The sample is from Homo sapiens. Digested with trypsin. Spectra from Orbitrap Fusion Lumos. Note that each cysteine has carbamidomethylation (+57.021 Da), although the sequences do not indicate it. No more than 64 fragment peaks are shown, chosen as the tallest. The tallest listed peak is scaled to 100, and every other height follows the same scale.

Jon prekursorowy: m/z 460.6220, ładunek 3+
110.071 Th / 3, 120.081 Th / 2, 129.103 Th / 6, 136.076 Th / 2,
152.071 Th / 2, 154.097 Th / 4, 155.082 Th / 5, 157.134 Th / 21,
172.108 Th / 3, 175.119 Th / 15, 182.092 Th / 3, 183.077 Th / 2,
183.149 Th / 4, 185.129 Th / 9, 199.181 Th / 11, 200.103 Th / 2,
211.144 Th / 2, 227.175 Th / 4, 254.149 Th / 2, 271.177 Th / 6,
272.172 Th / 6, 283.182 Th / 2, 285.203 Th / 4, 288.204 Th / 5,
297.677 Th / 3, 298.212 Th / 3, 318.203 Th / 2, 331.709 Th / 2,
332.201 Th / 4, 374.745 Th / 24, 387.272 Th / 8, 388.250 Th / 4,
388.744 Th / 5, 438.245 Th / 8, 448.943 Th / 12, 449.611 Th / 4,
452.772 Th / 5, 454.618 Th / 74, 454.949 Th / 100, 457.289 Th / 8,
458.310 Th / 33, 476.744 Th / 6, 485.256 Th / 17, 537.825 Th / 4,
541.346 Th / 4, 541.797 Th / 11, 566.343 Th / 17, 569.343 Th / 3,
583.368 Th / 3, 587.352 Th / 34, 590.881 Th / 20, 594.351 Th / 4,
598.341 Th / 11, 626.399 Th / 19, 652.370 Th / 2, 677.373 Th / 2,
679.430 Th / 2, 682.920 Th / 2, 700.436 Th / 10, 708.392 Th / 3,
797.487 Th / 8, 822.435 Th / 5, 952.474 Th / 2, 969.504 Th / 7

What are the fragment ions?
175.12 is y1 +R, 288.20 is y2 +L, 387.27 is y3 +V, 458.31 is y4 +A, 587.35 is y5 +E, 700.44 is y6 +L, 797.49 is y7 +P, 541.35 is y9++ +RK, 590.88 is y10++ +V, 626.40 is y11++ +A, 200.10 is b2 +QA, 583.37 is b5 +VRK, 569.34 is y5-H2O, 182.09 is b2-H2O, 183.08 is b2-NH3, 438.25 is b4-NH3, 566.34 is b5-NH3, 283.18 is b5-H2O++, 331.71 is b6-H2O++, 332.20 is b6-NH3++, 388.25 is b7-H2O++, 388.74 is b7-NH3++, 452.77 is b8-H2O++, 537.83 is b10-H2O++, 172.11 is a2, 271.18 is a3, 454.62 is precursor-H2O+++, 454.95 is precursor-NH3+++, 183.15 is internal PL-CO, 211.14 is internal PL, 285.20 is internal RK

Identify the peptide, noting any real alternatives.
1. QAVRKPLEAVLR [0.99]

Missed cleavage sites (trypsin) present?
Missed sites: 1, after R4.

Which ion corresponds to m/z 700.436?
Identity of m/z 700.436: y6 - the last 6 residues (LEAVLR), charge 1+.

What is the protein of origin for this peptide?
Metastasis-associated protein MTA1 (MTA1, Q13330), residues 528 to 539.